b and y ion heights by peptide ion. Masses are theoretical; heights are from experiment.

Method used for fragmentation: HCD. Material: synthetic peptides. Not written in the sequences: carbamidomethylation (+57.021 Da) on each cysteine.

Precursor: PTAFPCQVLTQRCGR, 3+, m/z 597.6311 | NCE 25
175.119 3 y1
199.108 16 b2
270.145 12 b3
417.213 12 b4
495.269 1 y8++
559.298 3 y9++
639.314 6 y10++
687.840 100 y11++
761.374 35 y12++
780.377 1 b13++
796.893 76 y13++
847.417 45 y14++

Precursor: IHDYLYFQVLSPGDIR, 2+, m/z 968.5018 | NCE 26
175.119 10 y1
251.150 78 b2
288.203 100 y2
366.177 40 b3
529.241 47 b4
557.304 72 y5
642.325 53 b5
644.336 94 y6
757.420 44 y7
805.388 46 b6
856.489 39 y8
911.960 39 y15++
952.456 28 b7
984.547 40 y9
1080.515 29 b8
1131.616 76 y10
1179.583 51 b9
1292.667 41 b10
1294.679 80 y11
1379.699 28 b11
1407.763 36 y12
1570.826 20 y13
1648.801 15 b14
1685.853 56 y14

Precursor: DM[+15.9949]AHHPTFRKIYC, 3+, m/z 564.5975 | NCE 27
179.048 100 y1
263.070 25 b2
304.616 3 b5++
334.107 7 b3
342.112 19 y2
471.166 17 b4
542.784 80 y8++
555.251 4 b9++
583.291 3 y4
608.225 25 b5
611.313 61 y9++
619.298 12 b10++
675.840 20 b11++
679.843 37 y10++
715.362 75 y11++
757.372 55 b12++
886.460 5 y6
1084.561 19 y8

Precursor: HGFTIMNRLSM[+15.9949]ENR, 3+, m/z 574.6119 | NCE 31
175.119 24 y1
195.088 60 b2
289.162 31 y2
342.156 15 b3
418.204 3 y3
443.204 3 b4
479.240 11 b8++
556.288 20 b5
579.298 3 b10++
640.316 8 y10++
652.272 5 y5
690.840 25 y11++
717.337 9 b12++
764.374 34 y12++
765.356 9 y6
792.885 100 y13++

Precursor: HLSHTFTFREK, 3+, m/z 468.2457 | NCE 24
147.113 13 y1
238.124 25 b4++
251.150 30 b2
288.648 89 b5++
338.182 4 b3
340.690 5 y5++
362.182 47 b6++
412.706 17 b7++
414.224 23 y6++
432.257 3 y3
464.748 100 y7++
475.241 46 b4
486.240 5 b8++
533.277 14 y8++
576.289 17 b5
576.793 64 y9++
579.325 29 y4
628.812 17 b10++
633.336 51 y10++
680.373 82 y5
827.441 40 y6
928.489 7 y7

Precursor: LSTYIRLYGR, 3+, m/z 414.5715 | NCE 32
175.119 6 y1
201.123 4 b2
232.140 3 y2
332.698 2 y5++
389.240 6 y6++
395.204 3 y3
470.772 13 y7++
508.288 7 y4
521.296 44 y8++
534.298 1 b9++
564.812 100 y9++

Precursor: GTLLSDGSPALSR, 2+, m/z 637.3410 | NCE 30
159.076 3 b2
175.119 3 y1
262.151 5 y2
272.160 21 b3
375.235 2 y3
385.245 5 b4
445.222 1 y9++
446.272 1 y4
472.277 2 b5
501.764 1 y10++
543.325 23 y5
558.306 1 y11++
630.357 7 y6
687.378 32 y7
731.357 1 b8
802.405 33 y8
889.437 100 y9
1002.521 26 y10
1115.605 2 y11

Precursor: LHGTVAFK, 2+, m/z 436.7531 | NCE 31
147.113 31 y1
251.150 43 b2
294.181 16 y2
308.172 4 b3
365.218 6 y3
380.211 100 y7++
409.219 7 b4
464.287 2 y4
508.288 4 b5
565.334 4 y5
579.325 12 b6
622.356 53 y6
726.393 4 b7
759.415 7 y7

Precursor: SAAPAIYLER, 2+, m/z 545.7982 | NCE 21
159.076 12 b2
175.119 1 y1
230.114 15 b3
304.162 1 y2
327.166 1 b4
347.200 1 y5++
382.719 1 y6++
398.203 2 b5
417.246 2 y3
431.245 100 y7++
466.764 35 y8++
502.282 1 y9++
511.287 2 b6
580.309 7 y4
674.351 1 b7
693.393 4 y5
764.430 3 y6
787.435 1 b8
861.483 29 y7
916.477 1 b9
932.520 5 y8
1003.557 1 y9

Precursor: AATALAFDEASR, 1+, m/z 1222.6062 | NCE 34
175.119 34 y1
244.129 10 b3
262.151 4 y2
315.166 19 b4
333.188 29 y3
428.250 19 b5
462.231 100 y4
499.287 14 b6
577.258 12 y5
724.326 4 y6
795.363 6 y7
908.447 6 y8
979.484 5 y9

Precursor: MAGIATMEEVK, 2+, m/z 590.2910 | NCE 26
147.113 4 y1
203.085 40 b2
246.181 5 y2
260.106 42 b3
373.190 16 b4
375.224 3 y3
404.199 1 y7++
444.228 4 b5
460.742 1 y8++
489.252 1 y9++
504.266 5 y4
524.771 2 y10++
545.275 1 b6
635.307 8 y5
676.316 1 b7
736.355 31 y6
805.358 1 b8
807.392 100 y7
920.476 7 y8
934.401 1 b9
977.497 63 y9
1033.469 1 b10
1048.534 22 y10

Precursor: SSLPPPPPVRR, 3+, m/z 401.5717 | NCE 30
175.071 8 b2
175.119 17 y1
264.174 4 y4++
312.701 33 y5++
331.220 1 y2
361.227 76 y6++
409.753 100 y7++
458.280 35 y8++
514.822 2 y9++
527.341 7 y4
624.394 18 y5
721.447 25 y6
818.500 7 y7